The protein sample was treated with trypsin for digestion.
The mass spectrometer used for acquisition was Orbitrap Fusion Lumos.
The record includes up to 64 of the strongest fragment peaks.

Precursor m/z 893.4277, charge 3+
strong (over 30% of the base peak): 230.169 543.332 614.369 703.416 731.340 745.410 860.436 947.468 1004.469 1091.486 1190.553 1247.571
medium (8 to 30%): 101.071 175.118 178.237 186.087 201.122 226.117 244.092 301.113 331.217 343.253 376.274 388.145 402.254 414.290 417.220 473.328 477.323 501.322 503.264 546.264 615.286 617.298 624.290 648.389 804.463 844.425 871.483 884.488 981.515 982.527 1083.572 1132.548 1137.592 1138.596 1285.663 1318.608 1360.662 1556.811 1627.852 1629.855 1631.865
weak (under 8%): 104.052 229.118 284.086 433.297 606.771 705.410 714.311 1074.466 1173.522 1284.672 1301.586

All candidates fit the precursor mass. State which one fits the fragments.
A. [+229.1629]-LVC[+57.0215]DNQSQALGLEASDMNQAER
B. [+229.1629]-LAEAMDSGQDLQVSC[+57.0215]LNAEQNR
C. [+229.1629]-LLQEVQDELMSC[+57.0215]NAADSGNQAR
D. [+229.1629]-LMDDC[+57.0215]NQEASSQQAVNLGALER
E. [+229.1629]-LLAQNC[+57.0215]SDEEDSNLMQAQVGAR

Selected: B, [+229.1629]-LAEAMDSGQDLQVSC[+57.0215]LNAEQNR.

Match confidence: 99%
Peak labels: imm. Q (101.07) | imm. M (104.05) | y1 (175.12) | internal-GQ (186.09) | internal-DL-28 (201.12) | internal-DL (229.12) | whole tag (230.17) | internal-QD (244.09) | internal-GQD (301.11) | b1 (343.25) | internal-DSGQ (388.15) | b2 (414.29) | y3 (417.22) | b3 (543.33) | y4 (546.26) | b4 (614.37) | y5 (617.30) | y6-17 (714.31) | y6 (731.34) | b5 (745.41) | y7 (844.43) | b6 (860.44) | b7 (947.47) | y9-17 (1074.47) | y9 (1091.49) | b9 (1132.55) | y10-17 (1173.52) | y10 (1190.55) | b10 (1247.57) | y11-17 (1301.59) | y11 (1318.61) | b11 (1360.66)